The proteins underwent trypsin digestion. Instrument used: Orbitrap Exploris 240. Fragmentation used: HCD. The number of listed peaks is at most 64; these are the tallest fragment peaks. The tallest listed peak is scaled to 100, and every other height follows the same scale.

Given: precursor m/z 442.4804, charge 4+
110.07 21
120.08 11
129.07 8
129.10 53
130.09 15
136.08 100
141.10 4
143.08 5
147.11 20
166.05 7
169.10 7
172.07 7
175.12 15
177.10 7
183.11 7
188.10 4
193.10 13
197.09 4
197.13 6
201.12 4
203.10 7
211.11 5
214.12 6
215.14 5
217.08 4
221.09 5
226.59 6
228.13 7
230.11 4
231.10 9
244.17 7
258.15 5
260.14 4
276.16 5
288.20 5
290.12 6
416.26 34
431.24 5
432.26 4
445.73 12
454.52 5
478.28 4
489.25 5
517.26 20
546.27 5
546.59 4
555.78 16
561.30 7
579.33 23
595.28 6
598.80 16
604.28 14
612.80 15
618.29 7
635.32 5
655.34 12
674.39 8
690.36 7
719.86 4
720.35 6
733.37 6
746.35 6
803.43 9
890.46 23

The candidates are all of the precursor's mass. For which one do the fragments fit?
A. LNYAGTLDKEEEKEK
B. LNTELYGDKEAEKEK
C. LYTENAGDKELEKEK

LNTELYGDKEAEKEK, choice B.

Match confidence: 99%
Fragment assignments:
y(1)-H2O 129.10
y(1)-NH3 130.09
Y immonium 136.08
y(1) 147.11
b(2)-NH3 211.11
b(2) 228.13
y(2)-H2O 258.15
y(2) 276.16
y(7)++ 431.24
y(9)++ 517.26
y(10)++ 598.80
y(11)++ 655.34
y(12)++ 719.86
y(12)++ isotope 720.35
y(6) 733.37
Probable co-eluting peptide: VNGYSEIEREK, 3+, precursor 441.89. Ions: b(2) 214.12, y(3) 432.26, y(4) 561.30, y(5) 674.39, y(6) 803.43, y(7) 890.46